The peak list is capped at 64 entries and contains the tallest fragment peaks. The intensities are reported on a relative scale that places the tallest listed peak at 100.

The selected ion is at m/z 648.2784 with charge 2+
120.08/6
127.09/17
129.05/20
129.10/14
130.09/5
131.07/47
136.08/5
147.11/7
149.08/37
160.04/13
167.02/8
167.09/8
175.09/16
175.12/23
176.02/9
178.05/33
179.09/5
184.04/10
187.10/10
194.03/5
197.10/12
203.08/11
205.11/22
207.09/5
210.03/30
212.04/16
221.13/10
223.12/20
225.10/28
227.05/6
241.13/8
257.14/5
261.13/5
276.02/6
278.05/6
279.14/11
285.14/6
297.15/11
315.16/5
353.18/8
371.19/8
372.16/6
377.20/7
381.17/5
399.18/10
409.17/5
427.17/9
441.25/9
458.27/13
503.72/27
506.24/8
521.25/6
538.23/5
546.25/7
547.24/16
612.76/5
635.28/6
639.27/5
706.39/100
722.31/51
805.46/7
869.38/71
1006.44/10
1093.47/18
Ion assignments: {"175.12": "y1 +R", "377.20": "y3 +CV", "506.24": "y4 +E", "635.28": "y5 +E", "722.31": "y6 +S", "869.38": "y7 +F", "1006.44": "y8 +H", "503.72": "y8++", "1093.47": "y9 +S", "547.24": "y9++", "612.76": "y10++ +M", "203.08": "b2 +AM", "427.17": "b4 +SH", "409.17": "b4-H2O", "175.09": "a2", "399.18": "a4", "639.27": "precursor-H2O++", "120.08": "immonium F"}
Candidate peptides:
  AMSHFSEECVR: 99%
Formula: C53H82N16O18S2; Precursor mass error: -0.9 ppm; Matched intensity: 32%; Backbone bonds with an ion: 9 of 10; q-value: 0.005; From protein: Serine/threonine-protein kinase TBK1 (Tbk1, Q9WUN2); Organism: Mus musculus; Measured neutral mass: 1294.542 Da; Order not shown by the fragments: C9-V10

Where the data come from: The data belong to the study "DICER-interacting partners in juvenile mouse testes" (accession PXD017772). Sample from Mus musculus. Sample details: material: testis lysate; time: 17-18 days postpartum; treatment: anti-DICER immunoprecipitation; extract: immunoprecipitate, on-bead trypsin digest. Proteins were subjected to digestion with trypsin. Run on Q Exactive HF-X, fragmented with HCD.